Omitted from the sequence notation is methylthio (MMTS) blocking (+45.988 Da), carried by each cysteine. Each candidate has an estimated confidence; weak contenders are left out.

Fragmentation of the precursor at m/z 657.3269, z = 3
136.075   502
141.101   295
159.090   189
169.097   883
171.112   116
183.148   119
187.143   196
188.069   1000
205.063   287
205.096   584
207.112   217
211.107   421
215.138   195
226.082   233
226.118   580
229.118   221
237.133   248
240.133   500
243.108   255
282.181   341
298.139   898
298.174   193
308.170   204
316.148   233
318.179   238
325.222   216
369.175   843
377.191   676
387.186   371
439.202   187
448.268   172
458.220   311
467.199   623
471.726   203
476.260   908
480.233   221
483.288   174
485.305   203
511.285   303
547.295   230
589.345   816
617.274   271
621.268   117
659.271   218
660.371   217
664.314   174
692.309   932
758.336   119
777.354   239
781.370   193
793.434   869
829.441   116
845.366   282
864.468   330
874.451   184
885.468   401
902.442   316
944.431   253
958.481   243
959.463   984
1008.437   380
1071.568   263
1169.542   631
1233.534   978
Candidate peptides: {"ANSGHPGAPLGM[+15.9949]APAAHVLW": 0.99}
Modified residues: oxidation on M12 | Elemental formula: C88H132N26O24S | Mass error: -2.0 ppm | Share of listed intensity explained: 43% | Backbone bonds with an ion: 10 of 19 | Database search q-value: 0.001 | Protein match: Transketolase 1 (TKL1, P23254) | Observed mass: 1968.959 Da | Cleavage: one end was not made by the enzyme | Residues whose order the peaks leave open: A1-H5, P6-G7, P9-L10, P14-H17
Peaks accounted for:
ion	m/z
imm(W)	159.090
y1	205.096
int(PGA)	226.118
int(APA)	240.133
int(APL)	282.181
int(AHV)	308.170
y2	318.179
int(PAAH)	377.191
a5	439.202
b5	467.199
b11-NH3^2+	471.726
int(PAAHV)	476.260
b11^2+	480.233
int(PAAHVL)	589.345
b7	621.268
b15-H2O^2+	664.314
b8	692.309
b17^2+	777.354
y7	793.434
y8	864.468
a10	874.451
b10	902.442
b11	959.463

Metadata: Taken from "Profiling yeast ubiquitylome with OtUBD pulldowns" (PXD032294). Material from Saccharomyces cerevisiae was analysed. Conditions of this sample: material: whole cell lysate, affinity pulldown eluate; medium: YPD; time: mid-exponential phase. The peptides come from proteins digested with trypsin. Recorded on Q Exactive.